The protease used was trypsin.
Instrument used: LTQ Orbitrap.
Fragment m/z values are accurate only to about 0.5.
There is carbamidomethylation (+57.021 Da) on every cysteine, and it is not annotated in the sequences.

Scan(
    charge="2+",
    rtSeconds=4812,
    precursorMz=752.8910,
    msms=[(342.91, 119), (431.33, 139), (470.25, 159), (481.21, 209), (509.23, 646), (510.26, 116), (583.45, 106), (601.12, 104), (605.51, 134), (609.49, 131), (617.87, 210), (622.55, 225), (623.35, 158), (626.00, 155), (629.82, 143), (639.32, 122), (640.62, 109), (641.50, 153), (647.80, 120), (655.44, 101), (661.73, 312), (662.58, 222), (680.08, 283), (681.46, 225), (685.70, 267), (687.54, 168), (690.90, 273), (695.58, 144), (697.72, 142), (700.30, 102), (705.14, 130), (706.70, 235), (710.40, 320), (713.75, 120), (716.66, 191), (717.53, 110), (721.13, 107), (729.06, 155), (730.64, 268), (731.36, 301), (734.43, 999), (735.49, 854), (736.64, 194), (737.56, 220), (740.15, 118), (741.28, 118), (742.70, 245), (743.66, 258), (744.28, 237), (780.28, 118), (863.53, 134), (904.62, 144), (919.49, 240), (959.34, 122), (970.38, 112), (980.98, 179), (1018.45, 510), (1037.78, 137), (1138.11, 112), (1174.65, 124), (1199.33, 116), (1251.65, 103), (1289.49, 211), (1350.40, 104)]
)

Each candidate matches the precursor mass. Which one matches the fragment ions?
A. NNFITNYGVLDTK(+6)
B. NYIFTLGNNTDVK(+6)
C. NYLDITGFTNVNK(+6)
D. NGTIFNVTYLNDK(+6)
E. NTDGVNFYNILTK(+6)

The answer is E, NTDGVNFYNILTK(+6). Matched b and y ions: 4 for A, 4 for B, 1 for C, 2 for D and 9 for E.

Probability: 0.99
Annotated peaks:
1018.45: y8
731.36: b7-NH3
1289.49: y11
470.25: b5-NH3
904.62: y7
1174.65: y10
601.12: b6
1251.65: b11